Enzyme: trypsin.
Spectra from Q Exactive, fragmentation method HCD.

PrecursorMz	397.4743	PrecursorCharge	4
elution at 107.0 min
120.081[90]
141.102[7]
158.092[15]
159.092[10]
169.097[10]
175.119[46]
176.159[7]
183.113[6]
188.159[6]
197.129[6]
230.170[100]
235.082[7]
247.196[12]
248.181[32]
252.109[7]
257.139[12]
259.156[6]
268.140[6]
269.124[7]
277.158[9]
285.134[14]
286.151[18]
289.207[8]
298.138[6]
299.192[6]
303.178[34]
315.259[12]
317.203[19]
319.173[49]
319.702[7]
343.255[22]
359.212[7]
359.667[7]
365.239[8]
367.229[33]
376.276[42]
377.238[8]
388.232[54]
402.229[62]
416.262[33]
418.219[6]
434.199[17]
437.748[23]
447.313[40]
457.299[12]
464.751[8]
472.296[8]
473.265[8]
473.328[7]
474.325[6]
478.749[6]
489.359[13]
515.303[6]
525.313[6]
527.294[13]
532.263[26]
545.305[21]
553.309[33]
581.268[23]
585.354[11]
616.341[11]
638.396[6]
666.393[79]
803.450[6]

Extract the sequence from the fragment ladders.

The neutral mass is 1585.868 Da for the 4+ precursor at m/z 397.4743.

We read the y series from the C-terminus, starting from water plus a proton (19.018):
y1 175.119: +156.101 = R
y2 303.178: +128.059 = Q
y3 416.262: +113.084 = L/I
y4 545.305: +129.043 = E
y5 616.341: +71.036 = A
MH+ exceeds the last y ion by 970.53, corresponding to a stretch of undetermined residues

b series | from N-terminus | start H+ (1.007):
b1 367.229: +366.222 = H with the terminal +229.16
b2 553.309: +186.080 = W
b3 666.393: +113.084 = L/I
b4 803.450: +137.057 = H

Between the cleavages of b 803.450 and y 616.341, by the precursor mass: 168.09 = a gap, perhaps A + P

Reading, N- to C-terminus: (+229.16)-HWLH[gap 168.09]AELQR (unresolved stretches are given as masses). Read L as L or I.

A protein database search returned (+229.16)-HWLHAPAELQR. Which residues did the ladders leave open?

The gap of 168.09 is AP, calculated 168.090.
Calculated mass 1585.868 Da; observed 1585.868 Da.

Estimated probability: 0.99
Peak annotations:
mz,ion
230.170,whole tag
666.393,b3
402.229,b4++
175.119,y1
303.178,y2
553.309,b2
416.262,y3
367.229,b1
437.748,b5++
545.305,y4
286.151,y2-NH3
158.092,y1-NH3
527.294,y4-H2O
616.341,y5
159.092,imm(W)
277.158,b2++
638.396,a3
525.313,a2
803.450,b4
298.138,PAE internal